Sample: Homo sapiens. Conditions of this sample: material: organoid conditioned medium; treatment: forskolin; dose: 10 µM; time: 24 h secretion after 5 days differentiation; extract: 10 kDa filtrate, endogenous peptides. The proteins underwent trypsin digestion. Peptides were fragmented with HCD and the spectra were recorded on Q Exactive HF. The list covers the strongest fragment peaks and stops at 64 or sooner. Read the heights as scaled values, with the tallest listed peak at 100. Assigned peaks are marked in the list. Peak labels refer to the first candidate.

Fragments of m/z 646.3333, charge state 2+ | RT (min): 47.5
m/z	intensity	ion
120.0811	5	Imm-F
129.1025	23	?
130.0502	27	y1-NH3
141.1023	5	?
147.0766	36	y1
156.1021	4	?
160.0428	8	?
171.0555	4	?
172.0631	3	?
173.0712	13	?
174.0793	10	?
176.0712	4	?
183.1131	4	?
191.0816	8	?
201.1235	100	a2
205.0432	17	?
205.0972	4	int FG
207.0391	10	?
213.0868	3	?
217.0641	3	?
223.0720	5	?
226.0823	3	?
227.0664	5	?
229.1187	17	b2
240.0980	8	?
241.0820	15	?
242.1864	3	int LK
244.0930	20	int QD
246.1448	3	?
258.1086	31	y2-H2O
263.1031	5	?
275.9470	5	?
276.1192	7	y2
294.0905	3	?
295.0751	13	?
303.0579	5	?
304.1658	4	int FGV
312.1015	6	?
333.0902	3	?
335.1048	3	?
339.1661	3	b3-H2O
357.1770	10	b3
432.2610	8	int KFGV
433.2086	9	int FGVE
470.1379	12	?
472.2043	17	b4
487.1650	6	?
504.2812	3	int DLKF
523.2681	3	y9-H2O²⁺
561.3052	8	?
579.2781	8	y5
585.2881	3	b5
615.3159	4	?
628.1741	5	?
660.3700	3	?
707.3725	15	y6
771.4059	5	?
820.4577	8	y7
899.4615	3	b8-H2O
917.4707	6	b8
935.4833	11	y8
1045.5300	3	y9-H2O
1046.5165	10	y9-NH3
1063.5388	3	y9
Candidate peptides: {"DIQDLKFGVEQ": "99%"}
Mods: none
Mass error: +5.0 ppm
Backbone bonds with an ion: 8 of 10
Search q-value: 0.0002
Protein: Pyruvate kinase PKM (PKM, P14618)
Protein positions: 225-235
Protein's organism: Homo sapiens
Specificity: one end was not made by the enzyme
Order not fixed by the main ion series: D1-I2, F7-G8